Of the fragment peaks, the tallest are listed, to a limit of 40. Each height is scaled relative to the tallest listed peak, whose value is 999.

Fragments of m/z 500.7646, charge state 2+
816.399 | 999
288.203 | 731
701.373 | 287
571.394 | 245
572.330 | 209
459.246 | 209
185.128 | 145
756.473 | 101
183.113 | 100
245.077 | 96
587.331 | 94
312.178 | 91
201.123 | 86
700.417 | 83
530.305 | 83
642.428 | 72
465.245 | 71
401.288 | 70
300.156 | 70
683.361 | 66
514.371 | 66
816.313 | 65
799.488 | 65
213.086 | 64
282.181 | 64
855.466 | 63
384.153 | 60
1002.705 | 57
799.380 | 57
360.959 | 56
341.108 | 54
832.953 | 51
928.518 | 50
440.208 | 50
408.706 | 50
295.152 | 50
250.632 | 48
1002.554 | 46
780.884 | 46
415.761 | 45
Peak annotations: 312.178 y2 +HR | 459.246 y3 +F | 572.330 y4 +I | 701.373 y5 +E | 816.399 y6 +D | 408.706 y6^2+ | 465.245 y7^2+ +I | 185.128 b2 +AI | 300.156 b3 +D | 295.152 y2-NH3 | 683.361 y5-H2O | 799.380 y6-NH3 | 245.077 internal DE
Suggested sequence: AIDEIFHR (99%)
Modifications: none
Monoisotopic mass: 999.5138 Da
Bond coverage: 6 of 7
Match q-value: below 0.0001
From protein: dTDP-glucose 4,6-dehydratase (rfbB, Q8KFL8)
Location: 230-237
Organism: Chlorobaculum tepidum
Measured neutral mass: 999.515 Da
Order taken from the database: H7-R8

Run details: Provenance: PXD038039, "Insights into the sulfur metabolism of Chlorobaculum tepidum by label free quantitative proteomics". Sample from Chlorobaculum tepidum TLS. Experimental condition: material: whole cell lysate; time: 40 hours post incubation. Proteins were digested with trypsin. Dissociation method: HCD.